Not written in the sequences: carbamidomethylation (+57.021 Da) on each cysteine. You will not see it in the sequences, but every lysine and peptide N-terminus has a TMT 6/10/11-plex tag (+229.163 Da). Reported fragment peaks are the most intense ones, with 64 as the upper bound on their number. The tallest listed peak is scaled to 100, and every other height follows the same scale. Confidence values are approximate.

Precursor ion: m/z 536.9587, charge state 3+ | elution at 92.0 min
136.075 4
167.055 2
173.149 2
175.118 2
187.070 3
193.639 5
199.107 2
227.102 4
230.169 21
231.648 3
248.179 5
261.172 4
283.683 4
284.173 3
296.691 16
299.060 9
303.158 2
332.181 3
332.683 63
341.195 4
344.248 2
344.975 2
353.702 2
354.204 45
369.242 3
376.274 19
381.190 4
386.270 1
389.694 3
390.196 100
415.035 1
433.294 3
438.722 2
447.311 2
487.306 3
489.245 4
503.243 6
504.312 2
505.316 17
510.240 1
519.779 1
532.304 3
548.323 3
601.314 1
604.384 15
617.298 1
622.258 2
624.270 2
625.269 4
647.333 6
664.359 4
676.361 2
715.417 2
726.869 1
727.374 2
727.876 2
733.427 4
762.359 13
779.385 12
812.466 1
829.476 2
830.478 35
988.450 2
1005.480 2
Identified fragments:
- y(1) +K, 376.274
- y(2) +Q[Deamidated], 505.316
- y(3) +V, 604.384
- y(4) +E, 733.427
- y(5) +P, 830.478
- b(1) +R, 386.270
- b(1)^2+, 193.639
- b(3) +YD, 664.359
- b(3)^2+, 332.683
- b(4) +D, 779.385
- b(4)^2+, 390.196
- b(5)^2+ +P, 438.722
- b(6) +E, 1005.480
- b(6)^2+, 503.243
- b(8)^2+ +VQ[Deamidated], 617.298
- y(2)-18, 487.306
- y(4)-18, 715.417
- y(5)-18, 812.466
- b(2)-17, 532.304
- b(3)-17, 647.333
- b(4)-17, 762.359
- b(4)-18^2+, 381.190
- b(6)-17, 988.450
- int PE-28, 199.107
- int PE, 227.102
- immonium Y, 136.075
- whole tag, 230.169
Proposed peptide: RYDDPEVQ[Deamidated]K, confident, 99%
Elemental formula: C65[13C]8H115N15[15N]2O23
Monoisotopic mass: 1607.8561 Da
Explained intensity: 70%
Bonds covered: 7 of 8
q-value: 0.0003
Source protein: Stress-70 protein, mitochondrial (HSPA9, P38646)
Precursor neutral mass: 1607.854 Da

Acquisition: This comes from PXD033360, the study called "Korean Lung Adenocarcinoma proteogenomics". Species sampled: Homo sapiens. The sample: material: lung tissue; clinical group: never-smoker lung adenocarcinoma without EGFR or ALK alteration; extract: tryptic peptides, high-pH reversed-phase fraction, global proteome; fraction: 10. Cleavage enzyme: trypsin. Note that the data were acquired on Q Exactive with HCD fragmentation.